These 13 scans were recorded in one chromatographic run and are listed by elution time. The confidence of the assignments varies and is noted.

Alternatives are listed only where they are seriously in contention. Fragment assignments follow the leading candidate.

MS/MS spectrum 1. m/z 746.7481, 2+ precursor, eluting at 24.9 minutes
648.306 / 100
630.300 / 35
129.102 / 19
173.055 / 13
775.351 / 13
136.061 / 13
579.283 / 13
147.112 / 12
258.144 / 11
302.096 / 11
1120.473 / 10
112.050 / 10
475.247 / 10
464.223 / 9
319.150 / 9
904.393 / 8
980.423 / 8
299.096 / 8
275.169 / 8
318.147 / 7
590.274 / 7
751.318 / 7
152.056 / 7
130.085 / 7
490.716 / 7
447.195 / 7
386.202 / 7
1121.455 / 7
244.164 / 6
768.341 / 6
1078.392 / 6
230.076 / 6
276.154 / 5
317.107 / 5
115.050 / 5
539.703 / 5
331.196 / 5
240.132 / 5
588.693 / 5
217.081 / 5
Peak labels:
147.112 → y1
275.169 → y2
630.300 → y5
588.693 → y9 2+
115.050 → b2
230.076 → b3
317.107 → b4
129.102 → y1-H2O
130.085 → y1-NH3
258.144 → y2-NH3
386.202 → y3-H2O
1078.392 → y9-H3PO4
539.703 → y9-H3PO4 2+
299.096 → b4-H2O
Likeliest peptide: GGDSPDS(ph)S(ph)PEEQK - very high
Formula: C52H83N15O32P2
Error: +0.8 ppm
Stretches of unproven order: P5-S8, P9-E11

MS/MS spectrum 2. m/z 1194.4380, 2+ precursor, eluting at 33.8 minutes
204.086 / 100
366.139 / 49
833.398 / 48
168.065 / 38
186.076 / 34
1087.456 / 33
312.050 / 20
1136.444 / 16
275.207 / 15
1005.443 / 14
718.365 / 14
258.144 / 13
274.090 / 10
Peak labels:
275.207 → y2
718.365 → y6
833.398 → y7
1005.443 → y9
258.144 → b3
Likeliest peptide: TGVTSTS(ph)DS(ph)EEEGDDQEGEKK - very low; TGVTS(ph)TSDS(ph)EEEGDDQEGEKK - very low; TGVTS(ph)TS(ph)DSEEEGDDQEGEKK - very low; TGVTST(ph)SDS(ph)EEEGDDQEGEKK - very low
The fragments leave the site open.

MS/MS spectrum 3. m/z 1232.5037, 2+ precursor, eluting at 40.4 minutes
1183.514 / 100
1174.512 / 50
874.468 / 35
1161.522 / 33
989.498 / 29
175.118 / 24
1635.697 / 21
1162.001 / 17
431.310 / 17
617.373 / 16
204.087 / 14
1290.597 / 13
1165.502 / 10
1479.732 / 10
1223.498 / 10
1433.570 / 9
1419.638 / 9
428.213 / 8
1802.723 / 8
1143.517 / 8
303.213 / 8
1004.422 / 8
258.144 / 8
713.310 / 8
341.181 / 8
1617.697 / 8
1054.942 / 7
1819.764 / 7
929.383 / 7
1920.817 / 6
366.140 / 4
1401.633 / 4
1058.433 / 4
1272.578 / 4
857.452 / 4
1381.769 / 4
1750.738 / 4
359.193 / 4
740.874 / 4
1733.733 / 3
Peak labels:
175.118 → y1
303.213 → y2
431.310 → y3
617.373 → y5
874.468 → y7
989.498 → y8
1290.597 → y11
1419.638 → y12
1635.697 → y14
1750.738 → y15
258.144 → b3
359.193 → b4
857.452 → y7-NH3
1143.517 → y10-H2O
1272.578 → y11-H2O
1401.633 → y12-H2O
1617.697 → y14-H2O
1733.733 → y15-NH3
1819.764 → y16-H3PO4
1920.817 → y17-H3PO4
1004.422 → y18-H3PO4 2+
1054.942 → y19-H3PO4 2+
341.181 → b4-H2O
428.213 → b5-H2O
1183.514 → p-H3PO4 2+
1223.498 → p-H2O 2+
Likeliest peptide: TGVTSTS(ph)DSEEEGDDQEGEKKR - low; TGVTS(ph)TSDSEEEGDDQEGEKKR - very low; TGVTST(ph)SDSEEEGDDQEGEKKR - very low
The fragments leave the site open.

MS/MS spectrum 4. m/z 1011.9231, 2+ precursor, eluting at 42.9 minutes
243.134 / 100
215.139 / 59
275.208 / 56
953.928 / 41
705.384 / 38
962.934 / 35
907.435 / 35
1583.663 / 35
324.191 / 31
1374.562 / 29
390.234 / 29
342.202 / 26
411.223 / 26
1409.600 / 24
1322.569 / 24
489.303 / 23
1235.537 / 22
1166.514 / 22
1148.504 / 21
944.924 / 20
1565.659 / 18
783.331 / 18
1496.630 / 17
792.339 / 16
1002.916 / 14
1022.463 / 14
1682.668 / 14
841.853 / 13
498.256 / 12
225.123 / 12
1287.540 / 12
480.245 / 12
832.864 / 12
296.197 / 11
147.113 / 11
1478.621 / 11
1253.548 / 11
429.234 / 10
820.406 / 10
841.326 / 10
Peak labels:
147.113 → y1
275.208 → y2
390.234 → y3
489.303 → y4
705.384 → y6
820.406 → y7
907.435 → y8
1022.463 → y9
1166.514 → y11
1253.548 → y12
841.326 → y16 2+
243.134 → b2
342.202 → b3
429.234 → b4
1148.504 → y11-H2O
1235.537 → y12-H2O
1322.569 → y13-H3PO4
1409.600 → y14-H3PO4
1496.630 → y15-H3PO4
1583.663 → y16-H3PO4
792.339 → y16-H3PO4 2+
225.123 → b2-H2O
324.191 → b3-H2O
411.223 → b4-H2O
498.256 → b5-H2O
215.139 → a2
962.934 → p-H3PO4 2+
1002.916 → p-H2O 2+
Likeliest peptide: ELVSSSS(ph)SGSDSDSEVDKK - low; ELVSSSSS(ph)GSDSDSEVDKK - very low; ELVSSS(ph)SSGSDSDSEVDKK - very low
The fragments leave the site open.

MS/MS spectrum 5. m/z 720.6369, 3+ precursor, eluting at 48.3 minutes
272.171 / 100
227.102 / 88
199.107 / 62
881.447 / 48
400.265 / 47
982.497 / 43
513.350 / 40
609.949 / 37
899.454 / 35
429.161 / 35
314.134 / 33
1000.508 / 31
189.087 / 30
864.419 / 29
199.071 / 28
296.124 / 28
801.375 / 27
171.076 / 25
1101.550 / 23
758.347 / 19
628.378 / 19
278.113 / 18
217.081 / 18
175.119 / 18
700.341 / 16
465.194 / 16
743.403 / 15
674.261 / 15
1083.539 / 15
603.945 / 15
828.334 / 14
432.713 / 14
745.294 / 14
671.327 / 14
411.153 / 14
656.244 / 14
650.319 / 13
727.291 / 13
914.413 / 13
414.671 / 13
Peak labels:
175.119 → y1
272.171 → y2
400.265 → y3
513.350 → y4
628.378 → y5
743.403 → y6
217.081 → b2
314.134 → b3
899.454 → y8-H3PO4
1000.508 → y9-H3PO4
1101.550 → y10-H3PO4
199.071 → b2-H2O
296.124 → b3-H2O
189.087 → a2
199.107 → internal PE-CO
227.102 → internal PE
429.161 → internal PESD
Likeliest peptide: ESPESDTGSATTSS(ph)DDIKPR - moderate; ESPESDTGSATTS(ph)SDDIKPR - very low
The fragments leave the site open.

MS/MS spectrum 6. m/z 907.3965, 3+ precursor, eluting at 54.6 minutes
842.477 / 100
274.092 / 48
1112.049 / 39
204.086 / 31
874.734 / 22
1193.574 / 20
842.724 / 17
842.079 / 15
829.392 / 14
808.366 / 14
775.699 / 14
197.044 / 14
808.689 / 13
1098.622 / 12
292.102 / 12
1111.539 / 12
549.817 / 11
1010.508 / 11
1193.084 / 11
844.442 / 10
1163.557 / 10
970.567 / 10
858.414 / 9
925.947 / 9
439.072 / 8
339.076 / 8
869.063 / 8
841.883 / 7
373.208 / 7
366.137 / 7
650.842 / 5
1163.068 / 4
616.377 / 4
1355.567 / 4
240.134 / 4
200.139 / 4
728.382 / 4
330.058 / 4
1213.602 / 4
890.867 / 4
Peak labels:
616.377 → y6
373.208 → y7 2+
842.477 → y8
970.567 → y9
1098.622 → y11
549.817 → y11 2+
650.842 → y13 2+
200.139 → b2
728.382 → y7-NH3
890.867 → b18-H3PO4 2+
874.734 → p-H3PO4 3+
Likeliest peptide: KAPS(ph)ASDS(ph)DSKADSDGAKPETVAVAR - very low; KAPSAS(ph)DSDS(ph)KADSDGAKPETVAVAR - very low; KAPSAS(ph)DS(ph)DSKADSDGAKPETVAVAR - very low; KAPS(ph)ASDSDS(ph)KADSDGAKPETVAVAR - very low
The fragments leave the site open.

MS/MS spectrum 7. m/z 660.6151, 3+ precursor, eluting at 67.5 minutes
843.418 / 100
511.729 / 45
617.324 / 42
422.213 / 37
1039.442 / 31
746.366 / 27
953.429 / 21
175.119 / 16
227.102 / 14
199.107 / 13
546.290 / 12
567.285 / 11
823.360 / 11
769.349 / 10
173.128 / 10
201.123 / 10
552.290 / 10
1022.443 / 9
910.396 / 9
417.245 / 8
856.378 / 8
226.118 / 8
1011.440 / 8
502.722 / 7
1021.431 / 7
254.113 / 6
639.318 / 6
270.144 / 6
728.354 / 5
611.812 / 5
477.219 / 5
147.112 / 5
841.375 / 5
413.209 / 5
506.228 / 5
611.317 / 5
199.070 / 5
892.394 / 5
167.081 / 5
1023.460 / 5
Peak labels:
175.119 → y1
417.245 → y3
546.290 → y4
617.324 → y5
746.366 → y6
843.418 → y7
422.213 → y7 2+
552.290 → b6
639.318 → b7
841.375 → b9
728.354 → y6-H2O
413.209 → y7-H2O 2+
823.360 → b9-H2O
910.396 → b10-H3PO4
1039.442 → b11-H3PO4
199.107 → internal EP-CO
227.102 → internal EP
Likeliest peptide: GRGPPSSSDS(ph)EPEAELER - moderate; GRGPPSSS(ph)DSEPEAELER - very low
The fragments leave the site open.

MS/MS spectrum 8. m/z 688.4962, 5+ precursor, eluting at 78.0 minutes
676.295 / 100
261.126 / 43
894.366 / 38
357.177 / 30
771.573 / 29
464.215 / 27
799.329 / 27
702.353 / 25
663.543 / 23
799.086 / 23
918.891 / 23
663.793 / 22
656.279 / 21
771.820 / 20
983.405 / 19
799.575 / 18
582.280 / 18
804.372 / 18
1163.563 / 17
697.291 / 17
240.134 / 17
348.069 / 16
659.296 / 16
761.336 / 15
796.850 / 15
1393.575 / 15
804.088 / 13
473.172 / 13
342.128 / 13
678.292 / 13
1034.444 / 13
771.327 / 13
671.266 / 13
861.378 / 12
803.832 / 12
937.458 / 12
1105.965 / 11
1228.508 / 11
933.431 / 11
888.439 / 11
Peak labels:
464.215 → y4
676.295 → y6
933.431 → y8
1393.575 → y12
697.291 → y12 2+
761.336 → y13 2+
796.850 → y14 2+
861.378 → y15 2+
918.891 → y16 2+
983.405 → y17 2+
1105.965 → y20 2+
894.366 → y24 3+
357.177 → b3
342.128 → internal PED
473.172 → internal PDME
Likeliest peptide: NLESEGKPEDEGSTEDEAKSDEEEKPDMEGK - high
Formula: C137H216N36O65S
Error: +0.6 ppm
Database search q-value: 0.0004
Stretches of unproven order: N1-E3, S4-K7, P8-E11, G12-T14, S20-E23, E24-K25, P26-D27, M28-K31

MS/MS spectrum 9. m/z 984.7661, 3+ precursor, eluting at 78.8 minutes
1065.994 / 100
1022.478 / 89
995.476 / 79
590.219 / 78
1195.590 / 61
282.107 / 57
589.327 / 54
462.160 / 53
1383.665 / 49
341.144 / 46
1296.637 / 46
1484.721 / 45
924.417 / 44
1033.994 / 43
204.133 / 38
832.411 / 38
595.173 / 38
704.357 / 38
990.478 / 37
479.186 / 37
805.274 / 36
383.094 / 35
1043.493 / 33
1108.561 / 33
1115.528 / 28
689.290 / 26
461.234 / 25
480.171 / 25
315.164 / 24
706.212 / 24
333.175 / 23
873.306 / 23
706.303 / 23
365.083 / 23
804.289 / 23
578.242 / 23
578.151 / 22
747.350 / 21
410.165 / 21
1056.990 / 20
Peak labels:
204.133 → y2
333.175 → y3
461.234 → y4
589.327 → y5
704.357 → y6
832.411 → y7
995.476 → y8
1108.561 → y9
1195.590 → y10
1296.637 → y11
1383.665 → y12
1484.721 → y13
924.417 → y16 2+
1022.478 → y18 2+
1065.994 → y19 2+
1115.528 → y20 2+
383.094 → b3
595.173 → b5
315.164 → y3-H2O
990.478 → y18-CH4SO 2+
1033.994 → y19-CH4SO 2+
1056.990 → y19-H2O 2+
365.083 → b3-H2O
578.151 → b5-NH3
706.212 → b6-NH3
804.289 → b7-H2O
805.274 → b7-NH3
341.144 → internal PDQ
Likeliest peptide: QSS(ph)PDQVSPVSEM(ox)TSTSLYQDKQEGK - high; QS(ph)SPDQVSPVSEM(ox)TSTSLYQDKQEGK - very low
The fragments leave the site open.
Formula: C118H191N32O52PS
Error: +0.7 ppm
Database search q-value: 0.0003
Stretches of unproven order: Q1-S3, P4-D5, P9-V10, S11-M13, G25-K26

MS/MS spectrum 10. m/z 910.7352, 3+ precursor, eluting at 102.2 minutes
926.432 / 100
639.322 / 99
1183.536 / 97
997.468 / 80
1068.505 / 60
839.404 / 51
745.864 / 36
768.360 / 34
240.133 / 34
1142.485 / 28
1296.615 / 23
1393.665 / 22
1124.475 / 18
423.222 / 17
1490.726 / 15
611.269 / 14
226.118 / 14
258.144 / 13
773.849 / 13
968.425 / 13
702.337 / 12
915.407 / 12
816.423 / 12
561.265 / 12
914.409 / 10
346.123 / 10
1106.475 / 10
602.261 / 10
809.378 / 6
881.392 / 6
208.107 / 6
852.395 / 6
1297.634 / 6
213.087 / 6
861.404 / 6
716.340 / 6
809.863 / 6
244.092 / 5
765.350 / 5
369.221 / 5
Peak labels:
639.322 → y5
768.360 → y6
839.404 → y7
926.432 → y8
997.468 → y9
1068.505 → y10
1183.536 → y11
1296.615 → y12
1393.665 → y13
1490.726 → y14
745.864 → y14 2+
258.144 → b2
240.133 → b2-H2O
881.392 → b8-H2O
968.425 → b9-H2O
1142.485 → b11-H3PO4
423.222 → internal PPID
Likeliest peptide: EKTAAC(cam)HTSSS(ph)PPIDAASAEPYGFR - low; EKT(ph)AAC(cam)HTSSSPPIDAASAEPYGFR - very low; EKTAAC(cam)HTS(ph)SSPPIDAASAEPYGFR - very low; EKTAAC(cam)HTSS(ph)SPPIDAASAEPYGFR - very low
The fragments leave the site open.

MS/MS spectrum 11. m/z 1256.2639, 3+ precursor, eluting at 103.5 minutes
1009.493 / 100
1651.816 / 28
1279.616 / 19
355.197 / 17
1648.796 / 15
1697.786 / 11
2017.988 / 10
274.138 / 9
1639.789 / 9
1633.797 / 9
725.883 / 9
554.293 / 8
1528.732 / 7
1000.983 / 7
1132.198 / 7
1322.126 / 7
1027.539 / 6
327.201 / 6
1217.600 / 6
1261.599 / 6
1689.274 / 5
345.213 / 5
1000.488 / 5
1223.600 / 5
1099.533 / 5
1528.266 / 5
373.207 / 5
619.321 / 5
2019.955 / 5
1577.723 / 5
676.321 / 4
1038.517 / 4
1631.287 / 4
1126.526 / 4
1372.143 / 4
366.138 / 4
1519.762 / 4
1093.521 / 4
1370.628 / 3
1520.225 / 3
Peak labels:
676.321 → y6
725.883 → y12 2+
2017.988 → y17
1009.493 → y17 2+
1370.628 → y23 2+
1697.786 → y30 2+
274.138 → b3
373.207 → b4
1027.539 → b11
1000.983 → y17-NH3 2+
1372.143 → y24-H3PO4 2+
1528.266 → y27-H3PO4 2+
1648.796 → y30-H3PO4 2+
1689.274 → y30-NH3 2+
355.197 → b4-H2O
554.293 → b12-NH3 2+
1651.816 → b17-H3PO4
1639.789 → b31-H3PO4 2+
345.213 → a4
1223.600 → p-H3PO4 3+
327.201 → internal KTP
Likeliest peptide: ATTVPGSPSKTPEEVST(ph)PPEEDRLYLQTPTSSER - moderate; ATTVPGSPSKTPEEVS(ph)TPPEEDRLYLQTPTSSER - very low
The fragments leave the site open.

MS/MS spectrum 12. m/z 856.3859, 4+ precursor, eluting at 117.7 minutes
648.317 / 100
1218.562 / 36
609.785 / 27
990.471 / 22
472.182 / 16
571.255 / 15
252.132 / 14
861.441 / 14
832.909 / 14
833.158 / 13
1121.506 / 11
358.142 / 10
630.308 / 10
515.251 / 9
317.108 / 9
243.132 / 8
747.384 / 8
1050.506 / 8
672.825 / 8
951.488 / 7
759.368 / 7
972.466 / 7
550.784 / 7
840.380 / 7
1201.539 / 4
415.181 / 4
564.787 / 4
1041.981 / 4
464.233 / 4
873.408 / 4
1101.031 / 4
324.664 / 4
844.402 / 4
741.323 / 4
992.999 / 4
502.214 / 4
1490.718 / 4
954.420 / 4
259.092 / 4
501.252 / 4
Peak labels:
464.233 → y4
648.317 → y6
324.664 → y6 2+
747.384 → y7
990.471 → y9
1121.506 → y10
1218.562 → y11
609.785 → y11 2+
317.108 → b4
630.308 → y6-H2O
844.402 → y8-NH3
972.466 → y9-H2O
1201.539 → y11-NH3
243.132 → internal IE
259.092 → internal EE
358.142 → internal PME
415.181 → internal PSTE
472.182 → internal PMEN
502.214 → internal PSTES
571.255 → internal PMENV
Likeliest peptide: GGDSPDSS(ph)PEEQKSVIEIPTAPMENVPSTESK - low; GGDSPDSSPEEQKS(ph)VIEIPTAPMENVPSTESK - very low; GGDSPDS(ph)SPEEQKSVIEIPTAPMENVPSTESK - very low
The fragments leave the site open.

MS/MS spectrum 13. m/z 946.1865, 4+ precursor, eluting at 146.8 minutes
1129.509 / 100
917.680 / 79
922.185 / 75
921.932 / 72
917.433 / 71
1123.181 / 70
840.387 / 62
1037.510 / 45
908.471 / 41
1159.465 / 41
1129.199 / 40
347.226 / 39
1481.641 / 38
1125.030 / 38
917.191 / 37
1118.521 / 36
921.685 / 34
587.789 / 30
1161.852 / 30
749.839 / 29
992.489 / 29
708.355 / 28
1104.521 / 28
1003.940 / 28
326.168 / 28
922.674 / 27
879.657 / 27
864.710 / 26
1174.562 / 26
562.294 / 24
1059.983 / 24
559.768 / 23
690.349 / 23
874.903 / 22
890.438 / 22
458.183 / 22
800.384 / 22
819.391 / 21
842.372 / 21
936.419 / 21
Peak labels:
347.226 → y3
708.355 → y6
908.471 → y8
1037.510 → y9
1174.562 → y10
587.789 → y10 2+
1059.983 → b18 2+
690.349 → y6-H2O
921.685 → p-H3PO4 4+
326.168 → internal PDL
562.294 → internal PDLVH
921.932 → p-H3PO4 4+ isotope
922.185 → p-H3PO4 4+ 2nd isotope
Likeliest peptide: VAKPDLVHQEAVDKEESY(ph)ESSGEHESLTMESLK - moderate; VAKPDLVHQEAVDKEES(ph)YESSGEHESLTMESLK - very low
The fragments leave the site open.

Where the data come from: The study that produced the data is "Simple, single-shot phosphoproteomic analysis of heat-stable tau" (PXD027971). The study's record names Macaca mulatta and Rattus norvegicus. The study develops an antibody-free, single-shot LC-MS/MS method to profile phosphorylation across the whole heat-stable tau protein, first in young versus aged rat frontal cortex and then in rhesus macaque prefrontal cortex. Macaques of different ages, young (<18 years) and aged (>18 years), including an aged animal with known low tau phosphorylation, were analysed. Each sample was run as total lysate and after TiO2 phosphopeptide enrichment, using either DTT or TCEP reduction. Experimental condition: material: dorsolateral prefrontal cortex; time: 19.5 years of age; age group: aged, low tau phosphorylation; extract: heat-stable fraction, TiO2 phosphopeptide enrichment. The peptides come from proteins digested with trypsin. For these measurements the instrument was Q Exactive.